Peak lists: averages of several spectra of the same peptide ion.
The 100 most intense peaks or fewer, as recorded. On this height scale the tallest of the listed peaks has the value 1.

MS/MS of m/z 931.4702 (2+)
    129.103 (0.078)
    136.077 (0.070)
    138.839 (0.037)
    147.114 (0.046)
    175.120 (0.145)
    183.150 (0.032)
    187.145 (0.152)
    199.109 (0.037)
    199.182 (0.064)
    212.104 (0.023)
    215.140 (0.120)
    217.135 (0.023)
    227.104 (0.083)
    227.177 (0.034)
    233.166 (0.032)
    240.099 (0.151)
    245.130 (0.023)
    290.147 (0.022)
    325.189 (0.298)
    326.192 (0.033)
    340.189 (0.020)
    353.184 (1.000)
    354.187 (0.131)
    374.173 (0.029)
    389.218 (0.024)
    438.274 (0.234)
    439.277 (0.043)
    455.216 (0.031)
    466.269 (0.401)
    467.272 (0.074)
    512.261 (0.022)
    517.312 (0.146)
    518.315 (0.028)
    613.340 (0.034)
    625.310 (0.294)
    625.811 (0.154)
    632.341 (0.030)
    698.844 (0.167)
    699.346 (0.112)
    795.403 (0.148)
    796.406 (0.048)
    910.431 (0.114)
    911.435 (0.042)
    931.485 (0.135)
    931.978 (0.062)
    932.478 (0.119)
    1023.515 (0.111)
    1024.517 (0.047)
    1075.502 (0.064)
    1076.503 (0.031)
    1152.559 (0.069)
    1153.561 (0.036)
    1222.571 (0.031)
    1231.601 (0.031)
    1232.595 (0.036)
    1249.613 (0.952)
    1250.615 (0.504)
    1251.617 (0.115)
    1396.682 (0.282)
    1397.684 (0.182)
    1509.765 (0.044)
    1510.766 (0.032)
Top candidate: E[Glu->pyro-Glu]QIIFPEIDYDKVDR [99%]
Molecular formula: C85H128N20O27
Monoisotopic mass: 1860.9258 Da
Intensity explained: 92%
Bond coverage: 13 of 14
Protein match: Large ribosomal subunit protein uL5 (rplE, P62399)
Position in protein: 134-148
Taxon: Escherichia coli
Order not fixed by the main ion series: E1-Q2
Peak labels: 136.077 [imm(Y)] | 175.120 [y1] | 199.109 [internal-PE-CO] | 199.182 [internal-II-CO] | 212.104 [a2] | 217.135 [internal-FP-CO] | 227.104 [internal-PE] | 227.177 [internal-II] | 240.099 [b2] | 245.130 [internal-FP] | 290.147 [y2] | 325.189 [a3] | 326.192 [a3+i] | 340.189 [internal-PEI] | 353.184 [b3] | 354.187 [b3+i] | 374.173 [internal-FPE] | 389.218 [y3] | 438.274 [a4] | 439.277 [a4+i] | 455.216 [internal-PEID] | 466.269 [b4] | 467.272 [b4+i] | 512.261 [y8^2] | 517.312 [y4] | 518.315 [y4+i] | 613.340 [b5] | 625.310 [y10^2] | 625.811 [y10^2+i] | 632.341 [y5] | 698.844 [y11^2] | 699.346 [y11^2+i] | 795.403 [y6] | 796.406 [y6+i] | 910.431 [y7] | 911.435 [y7+i] | 931.485 [precursor^2] | 931.978 [precursor^2+i] | 932.478 [precursor^2+2i] | 1023.515 [y8] | 1024.517 [y8+i] | 1152.559 [y9] | 1153.561 [y9+i] | 1231.601 [y10-H2O] | 1232.595 [y10-NH3] | 1249.613 [y10] | 1250.615 [y10+i] | 1251.617 [y10+2i] | 1396.682 [y11] | 1397.684 [y11+i] | 1509.765 [y12] | 1510.766 [y12+i]

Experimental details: Organism(s): Escherichia coli. Method used for fragmentation: HCD.